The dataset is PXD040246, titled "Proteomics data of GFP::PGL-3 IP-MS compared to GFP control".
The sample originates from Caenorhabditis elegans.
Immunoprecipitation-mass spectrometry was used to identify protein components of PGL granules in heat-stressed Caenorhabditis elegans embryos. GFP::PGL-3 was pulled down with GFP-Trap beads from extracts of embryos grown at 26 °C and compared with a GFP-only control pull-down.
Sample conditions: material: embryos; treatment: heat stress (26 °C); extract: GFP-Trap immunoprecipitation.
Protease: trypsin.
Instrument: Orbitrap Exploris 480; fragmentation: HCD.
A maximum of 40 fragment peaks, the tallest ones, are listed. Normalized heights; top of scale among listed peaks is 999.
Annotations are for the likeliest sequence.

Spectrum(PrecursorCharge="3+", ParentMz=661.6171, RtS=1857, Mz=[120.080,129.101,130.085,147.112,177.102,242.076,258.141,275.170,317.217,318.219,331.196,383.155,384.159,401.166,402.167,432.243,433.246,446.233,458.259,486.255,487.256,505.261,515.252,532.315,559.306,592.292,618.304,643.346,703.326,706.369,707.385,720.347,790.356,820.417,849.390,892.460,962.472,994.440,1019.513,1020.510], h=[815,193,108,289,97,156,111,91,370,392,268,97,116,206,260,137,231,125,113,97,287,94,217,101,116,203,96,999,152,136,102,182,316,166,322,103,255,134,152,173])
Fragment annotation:
y1 +K	147.11
y3 +PS	331.20
y6 +TDA	618.30
y8 +GD	790.36
y10 +GF	994.44
y1-18	129.10
y1-17	130.09
b3-18	242.08
immonium F	120.08
Sequence: DSGFGGPQDQGFGDTDAPSK (0.90)
Modifications: none
Formula: C83H119N23O34
Calculated mass: 1981.8290 Da
Mass error: +0.2 ppm
Matched intensity: 28%
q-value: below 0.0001
Taxon: Caenorhabditis elegans
Order taken from the database: D1-Q10, G11-F12, G13-D14, T15-A17, P18-S19